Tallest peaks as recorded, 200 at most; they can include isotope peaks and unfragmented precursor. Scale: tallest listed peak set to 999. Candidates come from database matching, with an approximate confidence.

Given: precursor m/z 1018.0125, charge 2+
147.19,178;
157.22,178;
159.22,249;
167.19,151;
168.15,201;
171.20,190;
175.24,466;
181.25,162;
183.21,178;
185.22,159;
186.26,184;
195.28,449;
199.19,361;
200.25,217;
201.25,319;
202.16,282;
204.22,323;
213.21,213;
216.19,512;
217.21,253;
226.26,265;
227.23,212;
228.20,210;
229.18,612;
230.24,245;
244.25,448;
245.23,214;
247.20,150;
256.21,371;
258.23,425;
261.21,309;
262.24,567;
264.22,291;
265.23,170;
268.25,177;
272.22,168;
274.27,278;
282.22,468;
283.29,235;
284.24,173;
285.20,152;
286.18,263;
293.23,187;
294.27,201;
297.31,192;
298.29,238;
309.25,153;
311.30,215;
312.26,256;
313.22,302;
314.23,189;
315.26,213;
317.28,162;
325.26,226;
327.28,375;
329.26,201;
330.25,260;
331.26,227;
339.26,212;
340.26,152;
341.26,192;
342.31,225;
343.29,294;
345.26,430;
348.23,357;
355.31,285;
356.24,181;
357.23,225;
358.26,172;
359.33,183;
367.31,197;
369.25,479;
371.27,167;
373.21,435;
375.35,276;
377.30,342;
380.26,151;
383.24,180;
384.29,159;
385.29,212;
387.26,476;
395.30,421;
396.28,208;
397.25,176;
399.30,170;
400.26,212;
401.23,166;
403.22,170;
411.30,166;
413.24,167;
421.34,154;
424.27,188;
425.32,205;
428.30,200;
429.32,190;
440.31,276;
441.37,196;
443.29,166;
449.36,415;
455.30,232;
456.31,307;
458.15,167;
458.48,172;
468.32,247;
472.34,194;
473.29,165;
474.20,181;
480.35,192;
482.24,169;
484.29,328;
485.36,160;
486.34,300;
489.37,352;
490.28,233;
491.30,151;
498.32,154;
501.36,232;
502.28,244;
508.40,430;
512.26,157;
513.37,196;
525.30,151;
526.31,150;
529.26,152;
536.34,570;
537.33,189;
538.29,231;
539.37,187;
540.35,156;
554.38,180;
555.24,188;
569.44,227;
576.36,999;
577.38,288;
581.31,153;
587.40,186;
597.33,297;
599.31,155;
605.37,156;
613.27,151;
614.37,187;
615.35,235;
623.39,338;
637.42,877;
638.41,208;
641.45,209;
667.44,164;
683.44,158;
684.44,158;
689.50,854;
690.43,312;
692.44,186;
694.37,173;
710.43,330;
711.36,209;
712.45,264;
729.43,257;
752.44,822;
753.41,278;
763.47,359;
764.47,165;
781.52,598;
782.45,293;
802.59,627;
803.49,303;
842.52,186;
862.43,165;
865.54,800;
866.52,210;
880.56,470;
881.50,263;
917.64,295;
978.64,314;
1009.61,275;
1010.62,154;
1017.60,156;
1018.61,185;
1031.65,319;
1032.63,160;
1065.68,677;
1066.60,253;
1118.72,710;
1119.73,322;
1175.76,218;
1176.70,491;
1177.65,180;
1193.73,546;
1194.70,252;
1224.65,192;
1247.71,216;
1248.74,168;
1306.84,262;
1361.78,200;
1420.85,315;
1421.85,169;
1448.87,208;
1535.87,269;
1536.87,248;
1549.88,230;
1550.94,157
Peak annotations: y1 147.19, y2 261.21, y3 348.23, y4 449.36, y5 536.34, y6 637.42, y7 752.44, y8 865.54, y9 978.64, y10 1065.68, y11 1193.73, y12 1306.84, y13 1420.85, y14 1549.88, b2 229.18, b3 330.25, b4 387.26, b5 486.34, b6 615.35, b7 729.43, b8 842.52, b3-18 312.26, b4-18 369.25, b5-18 468.32, b6-18 597.33, b7-17 712.45, a2 201.25, a6 587.40, y5 iso1 537.33, y6 iso1 638.41, y7 iso1 753.41, y8 iso1 866.52, y10 iso1 1066.60, y11 iso1 1194.70, y13 iso1 1421.85, y14 iso1 1550.94
Plausible peptides: {"LDTGVENIQSIIDTSTSNK": "secure"}
PTMs: none
Chemical formula: C84H143N23O35
Mass error: -0.6 ppm
Matched intensity: 24%
Backbone bonds with an ion: 17 of 18
Protein match: Serine/threonine-protein phosphatase 4 regulatory subunit 2 (727222, A0A7M7GAY1)
Location: 393-411
Protein's organism: Apis mellifera
Neutral mass: 2034.010 Da
Order not fixed by the main ion series: L1-D2

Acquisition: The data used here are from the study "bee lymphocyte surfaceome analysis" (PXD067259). Derived from Apis mellifera. Sample conditions: material: hemocytes; extract: cell-surface tryptic shaving peptides. Protease: trypsin. Instrument: Orbitrap Exploris 240 (fragmentation by HCD). Low-resolution MS/MS; allow 0.5 m/z on fragment masses.